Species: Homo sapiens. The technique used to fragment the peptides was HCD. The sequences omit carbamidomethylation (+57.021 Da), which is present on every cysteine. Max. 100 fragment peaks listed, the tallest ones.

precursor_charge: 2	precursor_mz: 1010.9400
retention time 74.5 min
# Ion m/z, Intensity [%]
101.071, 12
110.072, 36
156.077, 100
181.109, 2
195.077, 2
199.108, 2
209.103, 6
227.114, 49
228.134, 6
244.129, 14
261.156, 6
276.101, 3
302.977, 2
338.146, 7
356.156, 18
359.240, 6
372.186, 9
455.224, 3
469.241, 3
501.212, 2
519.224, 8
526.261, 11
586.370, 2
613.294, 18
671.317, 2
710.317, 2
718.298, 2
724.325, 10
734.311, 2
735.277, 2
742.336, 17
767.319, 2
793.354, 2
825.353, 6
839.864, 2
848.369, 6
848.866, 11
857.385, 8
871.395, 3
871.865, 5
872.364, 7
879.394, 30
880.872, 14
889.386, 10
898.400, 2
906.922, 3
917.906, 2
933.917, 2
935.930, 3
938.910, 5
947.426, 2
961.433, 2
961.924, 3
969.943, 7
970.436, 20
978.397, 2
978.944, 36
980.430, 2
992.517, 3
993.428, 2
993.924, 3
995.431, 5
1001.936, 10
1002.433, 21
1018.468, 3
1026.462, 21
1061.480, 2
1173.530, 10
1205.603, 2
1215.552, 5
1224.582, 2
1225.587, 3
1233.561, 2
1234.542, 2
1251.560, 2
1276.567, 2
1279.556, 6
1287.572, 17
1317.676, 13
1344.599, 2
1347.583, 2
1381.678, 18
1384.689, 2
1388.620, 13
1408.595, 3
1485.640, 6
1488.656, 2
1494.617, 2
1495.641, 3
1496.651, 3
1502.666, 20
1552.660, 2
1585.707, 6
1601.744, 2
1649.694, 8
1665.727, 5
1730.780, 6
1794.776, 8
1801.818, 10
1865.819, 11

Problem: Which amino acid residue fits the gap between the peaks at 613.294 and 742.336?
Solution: Spacing 129.042 -> glutamate (E), residue mass 129.043.

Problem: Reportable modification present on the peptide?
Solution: Yes, this peptide carries oxidation on M5.

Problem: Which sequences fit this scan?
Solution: SGVQM(ox)NTNFFHESGLEAH (very high)

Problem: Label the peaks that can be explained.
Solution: 101.071 immonium Q, 110.072 immonium H, 156.077 y1, 209.103 y2-H2O, 227.114 y2, 228.134 internal VQ, 244.129 b3, 276.101 internal QM(ox), 338.146 y3-H2O, 356.156 y3, 372.186 b4, 455.224 b5-CH4SO, 469.241 y4, 501.212 b5-H2O, 519.224 b5, 526.261 y5, 613.294 y6, 724.325 y7-H2O, 734.311 b7, 742.336 y7, 793.354 y14-CH4SO++, 825.353 y14++, 857.385 y15-CH4SO++, 879.394 y8, 880.872 y15-NH3++, 889.386 y15++, 906.922 y16-CH4SO++, 938.910 y16++, 978.397 b9-NH3, 978.944 parent-CH4SO++, 995.431 b9, 1001.936 parent-H2O++, 1002.433 parent-NH3++, 1026.462 y9, 1173.530 y10, 1215.552 b11-CH4SO, 1251.560 a11, 1279.556 b11, 1287.572 y11, 1344.599 b12-CH4SO, 1388.620 y12, 1408.595 b12, 1485.640 y13-NH3, 1488.656 b14-CH4SO, 1495.641 b13, 1496.651 b13 M+1, 1502.666 y13, 1552.660 b14, 1585.707 y14-CH4SO, 1601.744 b15-CH4SO, 1649.694 y14, 1665.727 b15, 1730.780 b16-CH4SO, 1794.776 b16, 1801.818 b17-CH4SO, 1865.819 b17

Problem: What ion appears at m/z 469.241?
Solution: Peak at m/z 469.241, assigned y4: the last 4 residues (LEAH), charge 1+.

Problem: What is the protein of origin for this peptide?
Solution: Apolipoprotein B-100 (APOB, P04114), residues 897 to 914.

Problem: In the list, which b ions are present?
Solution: b3, b4, b5, b7, b9, b11, b12, b13, b14, b15, b16 and b17.